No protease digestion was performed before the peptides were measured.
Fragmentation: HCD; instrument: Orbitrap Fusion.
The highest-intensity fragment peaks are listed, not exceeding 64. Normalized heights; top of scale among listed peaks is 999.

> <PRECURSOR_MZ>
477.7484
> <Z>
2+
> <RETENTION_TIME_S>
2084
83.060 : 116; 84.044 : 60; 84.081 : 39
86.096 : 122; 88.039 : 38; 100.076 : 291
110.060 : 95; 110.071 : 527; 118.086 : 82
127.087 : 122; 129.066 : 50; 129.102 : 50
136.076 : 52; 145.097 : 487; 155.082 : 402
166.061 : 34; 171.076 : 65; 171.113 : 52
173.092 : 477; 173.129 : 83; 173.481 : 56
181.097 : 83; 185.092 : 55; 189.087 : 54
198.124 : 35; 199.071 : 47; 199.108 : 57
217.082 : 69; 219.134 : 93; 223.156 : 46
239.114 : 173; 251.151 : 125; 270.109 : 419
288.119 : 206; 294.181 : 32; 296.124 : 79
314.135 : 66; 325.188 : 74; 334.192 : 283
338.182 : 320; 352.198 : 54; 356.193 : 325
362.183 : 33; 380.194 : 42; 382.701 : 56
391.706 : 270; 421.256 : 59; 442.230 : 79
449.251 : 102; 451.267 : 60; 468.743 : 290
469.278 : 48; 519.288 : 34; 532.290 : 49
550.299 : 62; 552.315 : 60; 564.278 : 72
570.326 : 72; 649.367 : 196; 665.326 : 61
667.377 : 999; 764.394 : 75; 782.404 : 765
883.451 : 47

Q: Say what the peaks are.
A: y1 +V 118.09, y2 +T 219.13, y3 +H 356.19, y4 +I 469.28, y5 +T 570.33, y6 +P 667.38, y6(2+) 334.19, y7 +D 782.40, y7(2+) 391.71, y8 +T 883.45, y8(2+) 442.23, b2 +AT 173.09, b3 +D 288.12, y1-H2O 100.08, y3-H2O 338.18, y4-H2O 451.27, y5-H2O 552.32, y6-H2O 649.37, y6-H2O(2+) 325.19, y7-H2O 764.39, y7-H2O(2+) 382.70, b2-H2O 155.08, b3-H2O 270.11, a2 145.10, prec-H2O(2+) 468.74, int(PT-CO) 171.11, int(PT-H2O) 181.10, int(TD-CO) 189.09, int(TD-H2O) 199.07, int(PT) 199.11, int(TD) 217.08, int(IH-CO) 223.16, int(HT) 239.11, int(IH) 251.15, int(TDP-H2O) 296.12, int(TDP) 314.14, int(TIH) 352.20, int(PTIH) 449.25, int(PTIHT) 550.30, Imm-L/I 86.10, Imm-D 88.04, Imm-H 110.07

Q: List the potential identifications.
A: ATDPTIHTV
Estimated confidence: confident, 99%

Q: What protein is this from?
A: Alpha-1,2-mannosyltransferase ALG9 (ALG9, Q9H6U8), residues 450 to 458.

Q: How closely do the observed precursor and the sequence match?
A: Theoretical m/z 477.7482; mass error +0.5 ppm.

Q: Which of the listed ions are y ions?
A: y1, y2, y3, y4, y5, y6, y7 and y8.